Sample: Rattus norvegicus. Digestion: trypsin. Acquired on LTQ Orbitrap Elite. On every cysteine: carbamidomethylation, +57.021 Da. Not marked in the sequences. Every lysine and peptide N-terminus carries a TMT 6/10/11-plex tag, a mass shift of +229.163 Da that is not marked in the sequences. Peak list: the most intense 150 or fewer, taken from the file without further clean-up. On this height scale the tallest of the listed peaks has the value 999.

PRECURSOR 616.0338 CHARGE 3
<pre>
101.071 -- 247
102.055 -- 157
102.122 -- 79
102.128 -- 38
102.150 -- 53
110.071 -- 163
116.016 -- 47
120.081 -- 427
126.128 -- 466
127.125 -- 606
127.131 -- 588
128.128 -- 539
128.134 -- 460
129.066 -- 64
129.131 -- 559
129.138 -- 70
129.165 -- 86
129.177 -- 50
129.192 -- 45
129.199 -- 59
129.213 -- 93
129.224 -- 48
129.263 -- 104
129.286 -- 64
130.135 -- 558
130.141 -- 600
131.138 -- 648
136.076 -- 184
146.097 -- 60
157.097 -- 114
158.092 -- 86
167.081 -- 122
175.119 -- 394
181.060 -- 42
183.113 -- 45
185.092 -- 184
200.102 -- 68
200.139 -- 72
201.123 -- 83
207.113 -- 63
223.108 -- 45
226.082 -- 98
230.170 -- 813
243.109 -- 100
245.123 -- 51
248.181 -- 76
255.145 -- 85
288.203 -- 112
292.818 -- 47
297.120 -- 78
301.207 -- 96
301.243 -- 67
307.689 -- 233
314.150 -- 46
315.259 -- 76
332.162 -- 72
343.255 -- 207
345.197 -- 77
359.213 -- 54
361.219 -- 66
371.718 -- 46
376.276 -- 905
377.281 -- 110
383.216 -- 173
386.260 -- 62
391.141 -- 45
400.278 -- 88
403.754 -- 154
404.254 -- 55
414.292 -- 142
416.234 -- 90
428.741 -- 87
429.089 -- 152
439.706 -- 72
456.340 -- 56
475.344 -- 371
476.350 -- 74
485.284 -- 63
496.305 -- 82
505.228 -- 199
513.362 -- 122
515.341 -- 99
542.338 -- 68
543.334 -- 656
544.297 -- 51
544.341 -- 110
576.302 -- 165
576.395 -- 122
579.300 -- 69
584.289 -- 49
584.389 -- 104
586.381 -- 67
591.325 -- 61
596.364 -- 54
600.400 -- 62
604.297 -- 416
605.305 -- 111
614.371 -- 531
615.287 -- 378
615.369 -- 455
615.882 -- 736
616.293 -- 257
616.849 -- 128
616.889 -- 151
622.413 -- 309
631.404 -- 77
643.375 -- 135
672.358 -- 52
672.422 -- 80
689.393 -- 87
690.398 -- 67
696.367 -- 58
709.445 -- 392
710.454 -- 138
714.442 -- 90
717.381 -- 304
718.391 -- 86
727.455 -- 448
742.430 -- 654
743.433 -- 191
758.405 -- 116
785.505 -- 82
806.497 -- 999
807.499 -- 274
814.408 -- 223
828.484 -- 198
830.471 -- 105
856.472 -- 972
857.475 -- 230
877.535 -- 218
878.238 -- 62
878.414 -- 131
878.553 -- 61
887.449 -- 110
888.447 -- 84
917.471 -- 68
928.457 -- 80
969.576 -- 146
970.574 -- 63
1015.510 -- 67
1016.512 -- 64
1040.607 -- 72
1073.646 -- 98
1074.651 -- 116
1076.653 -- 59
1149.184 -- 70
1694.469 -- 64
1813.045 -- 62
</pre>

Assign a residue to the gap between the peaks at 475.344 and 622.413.
The difference is 147.069, which corresponds to phenylalanine (F), residue mass 147.068.

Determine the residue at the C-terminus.
K, that is, lysine.

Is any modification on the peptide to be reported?
No, none.

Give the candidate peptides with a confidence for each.
LAEAQNIAPSFVK
Conf.: confident

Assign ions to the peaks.
376.276: y1 +K | 475.344: y2 +V | 622.413: y3 +F | 709.445: y4 +S | 806.497: y5 +P | 403.754: y5^2 | 877.535: y6 +A | 343.255: b1 +L | 414.292: b2 +A | 543.334: b3 +E | 614.371: b4 +A | 742.430: b5 +Q | 856.472: b6 +N | 643.375: y10-H2O^2 | 596.364: b4-H2O | 315.259: a1 | 515.341: a3 | 586.381: a4 | 828.484: a6 | 157.097: int PS-CO | 167.081: int PS-H2O | 185.092: int PS | 200.102: int AQ | 243.109: int QN | 314.150: int PSF-H2O | 332.162: int PSF | 101.071: Q immonium | 102.055: E immonium | 120.081: F immonium | 230.170: cleaved tag | 126.128: reporter ion | 127.125: reporter ion | 127.131: reporter ion | 128.128: reporter ion | 128.134: reporter ion | 129.131: reporter ion | 129.138: reporter ion | 130.135: reporter ion | 130.141: reporter ion | 131.138: reporter ion | 377.281: y1 M+1 | 404.254: y5^2 M+1 | 476.350: y2 M+1 | 544.341: b3 M+1 | 710.454: y4 M+1 | 743.433: b5 M+1 | 807.499: y5 M+1 | 857.475: b6 M+1

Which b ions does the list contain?
b1, b2, b3, b4, b5 and b6.

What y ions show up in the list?
y1, y2, y3, y4, y5 and y6.